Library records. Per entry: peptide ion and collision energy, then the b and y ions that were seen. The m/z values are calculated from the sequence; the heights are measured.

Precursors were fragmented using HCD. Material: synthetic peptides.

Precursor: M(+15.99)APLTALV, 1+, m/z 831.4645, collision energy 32
219.080 [35%] b2, 231.170 [20%] y2, 316.133 [34%] b3, 403.255 [11%] y4, 429.217 [31%] b4
530.264 [33%] b5, 601.301 [37%] b6, 613.392 [100%] y6, 714.385 [25%] b7

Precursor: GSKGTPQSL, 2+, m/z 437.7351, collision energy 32
132.102 [61%] y1, 219.134 [100%] y2, 264.642 [13%] b6++, 273.156 [14%] b3, 431.225 [86%] b5
444.245 [18%] y4, 656.336 [23%] b7, 743.368 [11%] b8

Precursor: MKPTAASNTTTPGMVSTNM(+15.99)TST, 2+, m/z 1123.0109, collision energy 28
260.143 [21%] b2, 357.195 [11%] b3, 455.181 [15%] y4, 458.243 [6%] b4, 569.224 [12%] y5
600.317 [13%] b6, 687.349 [15%] b7, 757.303 [28%] y7, 801.392 [18%] b8, 856.372 [14%] y8
902.440 [14%] b9, 969.442 [11%] b19++, 1003.488 [32%] b10, 1044.434 [6%] y10, 1104.535 [100%] b11
1389.650 [29%] b14, 1488.719 [48%] b15, 1790.841 [8%] b18

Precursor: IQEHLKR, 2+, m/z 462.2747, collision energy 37
175.119 [96%] y1, 242.150 [24%] b2, 277.182 [25%] y4++, 303.214 [32%] y2, 416.298 [38%] y3
508.251 [12%] b4, 553.357 [53%] y4, 682.399 [100%] y5, 810.458 [52%] y6

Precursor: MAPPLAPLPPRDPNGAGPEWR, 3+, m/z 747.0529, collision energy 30
175.119 [4%] y1, 203.085 [5%] b2, 300.138 [4%] b3, 361.198 [16%] y2, 510.274 [2%] b5
581.312 [8%] b6, 644.315 [2%] y5, 724.855 [25%] y13++, 781.397 [2%] y14++, 829.924 [100%] y15++
865.442 [27%] y16++, 921.984 [15%] y17++, 970.510 [47%] y18++, 983.469 [18%] y9, 1019.037 [16%] y19++
1054.555 [2%] y20++

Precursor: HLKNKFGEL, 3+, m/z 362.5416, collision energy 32
132.102 [83%] y1, 190.126 [1%] b3++, 247.148 [2%] b4++, 251.150 [100%] b2, 311.195 [11%] b5++
379.245 [8%] b3, 384.729 [11%] b6++, 413.240 [19%] b7++, 418.237 [5%] y7++, 465.234 [2%] y4
477.761 [18%] b8++, 493.288 [8%] b4, 593.329 [3%] y5, 621.383 [8%] b5, 707.372 [1%] y6

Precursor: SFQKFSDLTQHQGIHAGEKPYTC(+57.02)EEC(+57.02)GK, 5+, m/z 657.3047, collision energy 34
147.113 [33%] y1, 204.134 [41%] y2, 235.108 [61%] b2, 363.166 [30%] b3, 364.165 [69%] y3
442.168 [8%] y7++, 491.261 [11%] b4, 493.208 [31%] y4, 555.905 [20%] y14+++, 572.226 [39%] y9++
585.625 [10%] b15+++, 622.250 [33%] y5, 636.273 [26%] y10++, 638.330 [25%] b5, 660.323 [11%] b11++
700.979 [43%] y18+++, 724.352 [16%] b12++, 725.362 [10%] b6, 729.305 [23%] y12++, 752.863 [15%] b13++
764.824 [36%] y13++, 777.348 [28%] y20+++, 782.281 [45%] y6, 809.405 [21%] b14++, 833.353 [33%] y14++
840.389 [52%] b7, 853.385 [12%] y22+++, 883.328 [55%] y7, 918.406 [27%] y16++, 953.473 [17%] b8
1046.392 [20%] y8, 1143.445 [100%] y9, 1165.518 [10%] y20++, 1457.604 [9%] y12

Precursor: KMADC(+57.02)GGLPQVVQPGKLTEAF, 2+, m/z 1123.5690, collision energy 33
166.086 [4%] y1, 237.123 [3%] y2, 260.143 [4%] b2, 331.180 [8%] b3, 446.207 [25%] b4
529.742 [4%] b10++, 579.276 [5%] b11++, 606.237 [6%] b5, 663.259 [4%] b6, 708.393 [6%] y6
720.280 [12%] b7, 765.414 [9%] y7, 833.364 [99%] b8, 862.467 [100%] y8, 890.466 [15%] b17++
930.417 [6%] b9, 940.990 [6%] b18++, 990.525 [7%] y9, 1005.511 [6%] b19++, 1041.030 [8%] b20++
1058.476 [13%] b10, 1089.594 [7%] y10, 1157.544 [19%] b11, 1256.613 [21%] b12, 1384.671 [28%] b13
1413.774 [18%] y13

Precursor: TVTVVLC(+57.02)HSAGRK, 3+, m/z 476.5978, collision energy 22
147.113 [1%] y1, 201.123 [16%] b2, 302.171 [2%] b3, 328.185 [1%] y6++, 360.235 [1%] y3
401.239 [1%] b4, 408.201 [1%] y7++, 431.272 [1%] y4, 464.743 [3%] y8++, 500.308 [1%] b5
514.277 [10%] y9++, 518.305 [1%] y5, 563.811 [9%] y10++, 614.335 [100%] y11++, 655.363 [1%] y6
663.869 [2%] y12++, 815.394 [1%] y7, 928.478 [1%] y8

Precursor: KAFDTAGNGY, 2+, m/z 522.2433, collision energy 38
182.081 [100%] y1, 200.139 [11%] b2, 239.103 [42%] y2, 347.208 [20%] b3, 353.146 [2%] y3
431.706 [3%] b9++, 462.235 [27%] b4, 563.282 [23%] b5, 634.320 [18%] b6, 691.341 [25%] b7
805.384 [11%] b8, 862.405 [10%] b9

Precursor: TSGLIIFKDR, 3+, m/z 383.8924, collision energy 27
175.119 [25%] y1, 189.087 [17%] b2, 283.158 [5%] y4++, 290.146 [5%] y2, 339.700 [15%] y5++
396.242 [33%] y6++, 418.241 [18%] y3, 452.784 [15%] y7++, 481.295 [85%] y8++, 524.811 [100%] y9++
565.309 [57%] y4, 678.393 [64%] y5, 791.477 [19%] y6